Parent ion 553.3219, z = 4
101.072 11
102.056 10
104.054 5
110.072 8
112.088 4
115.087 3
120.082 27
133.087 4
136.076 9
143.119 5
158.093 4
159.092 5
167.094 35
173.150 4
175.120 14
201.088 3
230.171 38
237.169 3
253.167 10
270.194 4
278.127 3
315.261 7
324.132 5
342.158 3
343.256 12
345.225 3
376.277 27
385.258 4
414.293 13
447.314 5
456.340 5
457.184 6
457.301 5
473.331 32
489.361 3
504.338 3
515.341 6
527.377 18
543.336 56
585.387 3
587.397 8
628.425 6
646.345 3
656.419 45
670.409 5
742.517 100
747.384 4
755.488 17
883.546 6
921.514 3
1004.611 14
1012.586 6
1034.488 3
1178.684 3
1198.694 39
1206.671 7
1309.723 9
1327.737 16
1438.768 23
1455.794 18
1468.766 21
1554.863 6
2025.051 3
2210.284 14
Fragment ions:
376.277,y1 +K[TMT6plex]
473.331,y2 +P
237.169,y2++
742.517,y4 +LR
1004.611,y6 +FD
1198.694,y7 +H[Carbamidomethyl]
1327.737,y8 +E
1455.794,y9 +Q
1554.863,y10 +V
343.256,b1 +[TMT6plex]-I
414.293,b2 +A
543.336,b3 +E
656.419,b4 +L
755.488,b5 +V
883.546,b6 +Q
1012.586,b7 +E
1206.671,b8 +H[Carbamidomethyl]
1468.766,b10 +FD
1309.723,y8-H2O
1438.768,y9-NH3
315.261,a1
515.341,a3
628.425,a4
1178.684,a8
2210.284,precursor
201.088,internal AE
270.194,internal LR
324.132,internal EH[Carbamidomethyl]
342.158,internal H[Carbamidomethyl]F
457.184,internal H[Carbamidomethyl]FD
101.072,Imm-Q
102.056,Imm-E
110.072,Imm-H
112.088,Imm-R-NH3
120.082,Imm-F
230.171,tag ion
Plausible peptides:
- [TMT6plex]-IAELVQEH[Carbamidomethyl]FDLRPK[TMT6plex] (high, 90%)
PTMs: a TMT 6/10/11-plex tag on the N-terminus, carbamidomethylation on H8 and a TMT 6/10/11-plex tag on K14
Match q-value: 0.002
Protein match: S-adenosylmethionine synthase (metK, Q0KF39)
Organism: Cupriavidus necator
Residues whose order the peaks leave open: F9-D10, L11-R12

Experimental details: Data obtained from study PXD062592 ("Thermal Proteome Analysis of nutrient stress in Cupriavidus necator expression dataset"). Source species: Cupriavidus necator H16. The digestion used trypsin. Instrument | Q Exactive. Fragments with a clear isotope pattern were recalculated as singly charged ions.